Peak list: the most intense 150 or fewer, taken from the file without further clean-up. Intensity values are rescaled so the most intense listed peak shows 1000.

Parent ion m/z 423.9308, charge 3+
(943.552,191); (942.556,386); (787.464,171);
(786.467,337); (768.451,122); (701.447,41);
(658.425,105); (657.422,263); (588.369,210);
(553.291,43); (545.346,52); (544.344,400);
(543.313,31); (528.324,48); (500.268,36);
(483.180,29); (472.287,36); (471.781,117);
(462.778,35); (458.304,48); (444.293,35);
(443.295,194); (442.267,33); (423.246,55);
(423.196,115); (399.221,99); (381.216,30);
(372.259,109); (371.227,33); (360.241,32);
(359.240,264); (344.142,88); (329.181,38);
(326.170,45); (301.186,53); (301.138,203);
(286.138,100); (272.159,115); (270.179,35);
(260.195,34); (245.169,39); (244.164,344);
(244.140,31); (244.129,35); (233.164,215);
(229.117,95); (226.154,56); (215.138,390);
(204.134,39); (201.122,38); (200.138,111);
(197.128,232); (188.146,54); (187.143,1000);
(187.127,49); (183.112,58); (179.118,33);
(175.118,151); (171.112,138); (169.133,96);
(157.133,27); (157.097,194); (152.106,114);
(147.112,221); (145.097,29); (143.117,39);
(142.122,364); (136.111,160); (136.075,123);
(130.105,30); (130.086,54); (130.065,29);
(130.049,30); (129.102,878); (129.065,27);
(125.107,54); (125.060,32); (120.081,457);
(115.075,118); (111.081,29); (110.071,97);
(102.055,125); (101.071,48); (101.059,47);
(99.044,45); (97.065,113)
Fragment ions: 147.112 (y1 +K); 244.164 (y2 +P); 372.259 (y3 +K); 443.295 (y4 +A); 544.344 (y5 +T); 657.422 (y6 +L); 786.467 (y7 +E); 942.556 (y9 +GV); 471.781 (y9++); 528.324 (y10++ +I); 215.138 (b2 +LT); 129.102 (y1-H2O); 130.086 (y1-NH3); 226.154 (y2-H2O); 768.451 (y7-H2O); 462.778 (y9-H2O++); 197.128 (b2-H2O); 187.143 (a2); 143.117 (IG-CO internal); 157.097 (GV internal); 171.112 (IG internal); 200.138 (AK internal); 201.122 (VE-CO internal); 229.117 (VE internal); 270.179 (IGV internal); 272.159 (TIG internal); 286.138 (GVE internal); 301.186 (TAK internal); 371.227 (TIGV internal); 399.221 (IGVE internal); 102.055 (imm(E)); 188.146 (a2 iso1); 245.169 (y2 iso1); 472.287 (y9++ iso1); 545.346 (y5 iso1); 658.425 (y6 iso1); 787.464 (y7 iso1); 943.552 (y9 iso1)
Rank 1: LTIGVELTAKPK
Confidence: confident, 99%
Formula: C58H104N14O17 | Mass error: +0.1 ppm | Source protein: Pleiotropic ABC efflux transporter of multiple drugs (PDR5, P33302) | Position in protein: 1018-1029 | Measured neutral mass: 1268.771 Da | Stretches of unproven order: L1-T2, G4-V5

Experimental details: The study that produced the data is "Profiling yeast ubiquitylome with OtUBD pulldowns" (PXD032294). Biological source: Saccharomyces cerevisiae. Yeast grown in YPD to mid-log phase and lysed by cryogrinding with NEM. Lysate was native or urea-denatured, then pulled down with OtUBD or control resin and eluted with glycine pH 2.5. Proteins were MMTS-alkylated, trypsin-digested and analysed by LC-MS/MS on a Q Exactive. Peptides were generated by digestion with trypsin. Mass spectrometer used: Q Exactive.